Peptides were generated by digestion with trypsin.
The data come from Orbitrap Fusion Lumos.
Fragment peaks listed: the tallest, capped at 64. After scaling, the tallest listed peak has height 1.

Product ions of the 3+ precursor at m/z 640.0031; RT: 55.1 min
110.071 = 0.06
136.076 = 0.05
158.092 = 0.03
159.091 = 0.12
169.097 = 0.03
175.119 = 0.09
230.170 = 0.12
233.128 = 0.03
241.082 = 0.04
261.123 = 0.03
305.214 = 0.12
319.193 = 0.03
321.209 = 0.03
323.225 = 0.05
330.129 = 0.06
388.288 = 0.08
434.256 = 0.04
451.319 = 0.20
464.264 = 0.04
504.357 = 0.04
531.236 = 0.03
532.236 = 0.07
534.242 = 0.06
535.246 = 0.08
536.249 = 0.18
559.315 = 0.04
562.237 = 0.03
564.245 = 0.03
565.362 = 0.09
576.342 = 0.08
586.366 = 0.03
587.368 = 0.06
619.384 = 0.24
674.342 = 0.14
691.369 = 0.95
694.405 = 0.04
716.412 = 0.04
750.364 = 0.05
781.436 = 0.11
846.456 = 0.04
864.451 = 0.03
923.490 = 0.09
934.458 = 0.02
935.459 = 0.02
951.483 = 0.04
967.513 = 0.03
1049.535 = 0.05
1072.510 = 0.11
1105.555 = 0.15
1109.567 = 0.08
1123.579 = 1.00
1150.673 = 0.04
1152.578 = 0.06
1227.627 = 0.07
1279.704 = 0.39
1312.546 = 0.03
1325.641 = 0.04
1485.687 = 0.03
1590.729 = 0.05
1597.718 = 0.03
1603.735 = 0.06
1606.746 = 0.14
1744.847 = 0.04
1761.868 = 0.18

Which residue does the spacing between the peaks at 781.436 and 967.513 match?
The gap comes to 186.077. The residue that fits is tryptophan (W), residue mass 186.079.

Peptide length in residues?
10 residues long.

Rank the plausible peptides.
(+304.21)-RDDPYWSENK(+304.21), probability 99%

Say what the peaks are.
691.369 b3; 451.319 y1; 674.342 b3-17; 159.091 W immonium; 305.214 whole tag; 781.436 y4; 565.362 y2; 923.490 a5; 576.342 b2; 1227.627 y7; 136.076 Y immonium; 694.405 y3; 951.483 b5; 559.315 b2-17; 1325.641 y8-17; 967.513 y5; 935.459 b5-17 isotope; 934.458 b5-17

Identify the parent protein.
SAFB-like transcription modulator (Sltm, Q8CH25), residues 735 to 744.

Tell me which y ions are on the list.
y1, y2, y3, y4, y5 and y7.

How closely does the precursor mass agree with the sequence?
The calculated m/z comes out at 640.0032, for an error of -0.2 ppm.

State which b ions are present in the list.
b2, b3 and b5.